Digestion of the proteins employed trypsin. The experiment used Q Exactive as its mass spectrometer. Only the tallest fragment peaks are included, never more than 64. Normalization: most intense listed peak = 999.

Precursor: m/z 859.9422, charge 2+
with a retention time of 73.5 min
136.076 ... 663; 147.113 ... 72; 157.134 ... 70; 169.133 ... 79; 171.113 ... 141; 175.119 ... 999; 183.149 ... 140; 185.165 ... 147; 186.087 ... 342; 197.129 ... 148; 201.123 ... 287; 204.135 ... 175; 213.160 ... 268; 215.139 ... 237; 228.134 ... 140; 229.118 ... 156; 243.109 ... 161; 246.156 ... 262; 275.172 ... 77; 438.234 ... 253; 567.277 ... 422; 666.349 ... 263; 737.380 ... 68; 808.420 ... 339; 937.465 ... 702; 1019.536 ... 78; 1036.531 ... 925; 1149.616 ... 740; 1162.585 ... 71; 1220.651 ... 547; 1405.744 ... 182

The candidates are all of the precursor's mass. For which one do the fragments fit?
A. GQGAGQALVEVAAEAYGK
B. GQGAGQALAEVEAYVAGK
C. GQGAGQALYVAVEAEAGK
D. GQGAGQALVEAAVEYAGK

D: GQGAGQALVEAAVEYAGK. Series b and y, matched ions: 12 for A, 10 for B, 9 for C and 15 for D.

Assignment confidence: 99%
Fragment ions:
- 1036.531: y10
- 1149.616: y11
- 937.465: y9
- 136.076: Imm-Y
- 1220.651: y12
- 567.277: y5
- 186.087: b2
- 808.420: y8
- 201.123: internal-VE-CO
- 213.160: internal-LV
- 666.349: y6
- 438.234: y4
- 1405.744: y14
- 204.135: y2
- 243.109: b3
- 229.118: internal-VE
- 185.165: internal-LV-CO
- 171.113: internal-AV
- 275.172: y3
- 147.113: y1
- 737.380: y7